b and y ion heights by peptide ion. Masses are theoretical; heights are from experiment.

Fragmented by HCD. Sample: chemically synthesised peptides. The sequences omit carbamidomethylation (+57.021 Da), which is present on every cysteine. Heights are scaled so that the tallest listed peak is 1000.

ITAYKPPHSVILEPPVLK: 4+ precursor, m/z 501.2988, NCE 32
147.113: 160 <y1>; 215.139: 250 <b2>; 228.663: 20 <y4(2+)>; 260.197: 160 <y2>; 277.189: 450 <y5(2+)>; 286.176: 30 <b3>; 359.265: 30 <y3>; 449.239: 40 <b4>; 454.753: 70 <b8(2+)>; 456.318: 410 <y4>
498.269: 320 <b9(2+)>; 547.803: 470 <b10(2+)>; 553.371: 1000 <y5>; 577.334: 40 <b5>; 604.345: 420 <b11(2+)>; 616.374: 10 <y11(2+)>; 630.368: 30 <y17(3+)>; 660.887: 70 <b12(2+)>; 682.413: 90 <y6>; 713.427: 50 <y13(2+)>
725.409: 50 <b13(2+)>; 777.474: 20 <y14(2+)>; 795.497: 50 <y7>; 1094.599: 30 <b10>; 1207.683: 20 <b11>

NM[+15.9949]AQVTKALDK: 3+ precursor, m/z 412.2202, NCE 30
147.113: 1000 <y1>; 262.086: 373 <b2>; 262.140: 537 <y2>; 287.682: 75 <y5(2+)>; 333.123: 60 <b3>; 338.205: 164 <y6(2+)>; 375.224: 388 <y3>; 387.740: 179 <y7(2+)>; 446.261: 911 <y4>; 451.769: 612 <y8(2+)>
461.181: 60 <b4>; 487.287: 582 <y9(2+)>; 560.805: 164 <y10(2+)>; 574.356: 313 <y5>; 675.404: 567 <y6>; 774.472: 567 <y7>

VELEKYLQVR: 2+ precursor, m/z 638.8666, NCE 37
175.119: 220 <y1>; 229.118: 940 <b2>; 274.187: 90 <y2>; 342.202: 130 <b3>; 402.246: 170 <y3>; 403.748: 130 <y6(2+)>; 468.269: 40 <y7(2+)>; 471.245: 30 <b4>; 515.330: 440 <y4>; 524.811: 110 <y8(2+)>
589.332: 80 <y9(2+)>; 678.393: 1000 <y5>; 762.403: 30 <b6>; 806.488: 690 <y6>; 875.487: 10 <b7>; 935.531: 530 <y7>; 1048.615: 380 <y8>; 1177.658: 70 <y9>

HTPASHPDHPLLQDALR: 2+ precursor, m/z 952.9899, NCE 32
175.119: 100 <y1>; 239.114: 270 <b2>; 288.203: 10 <y2>; 359.240: 190 <y3>; 407.204: 20 <b4>; 474.267: 20 <y4>; 494.236: 40 <b5>; 602.326: 20 <y5>; 631.295: 120 <b6>; 637.846: 40 <y11(2+)>
706.376: 50 <y12(2+)>; 715.410: 30 <y6>; 749.892: 50 <y13(2+)>; 785.410: 40 <y14(2+)>; 828.494: 10 <y7>; 833.937: 1000 <y15(2+)>; 843.374: 90 <b8>; 884.460: 110 <y16(2+)>; 925.547: 230 <y8>; 980.433: 50 <b9>
1062.605: 410 <y9>; 1177.632: 40 <y10>; 1274.685: 500 <y11>; 1303.654: 20 <b12>; 1411.744: 60 <y12>; 1498.776: 40 <y13>; 1546.740: 30 <b14>; 1569.813: 10 <y14>; 1666.866: 140 <y15>

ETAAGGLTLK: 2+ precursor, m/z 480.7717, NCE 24
147.113: 50 <y1>; 231.098: 80 <b2>; 260.197: 40 <y2>; 302.135: 40 <b3>; 330.208: 60 <y7(2+)>; 361.245: 70 <y3>; 365.727: 100 <y8(2+)>; 373.172: 20 <b4>; 416.250: 20 <y9(2+)>; 474.329: 30 <y4>
531.350: 170 <y5>; 588.372: 1000 <y6>; 659.409: 460 <y7>; 730.446: 380 <y8>; 831.493: 20 <y9>

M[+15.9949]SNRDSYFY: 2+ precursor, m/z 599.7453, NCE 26
182.081: 360 <y1>; 329.150: 350 <y2>; 354.142: 30 <b6(2+)>; 435.674: 90 <b7(2+)>; 505.219: 10 <b4>; 509.208: 80 <b8(2+)>; 620.246: 20 <b5>; 707.278: 140 <b6>; 870.341: 1000 <b7>; 964.416: 20 <y7>
1017.409: 440 <b8>; 1051.448: 20 <y8>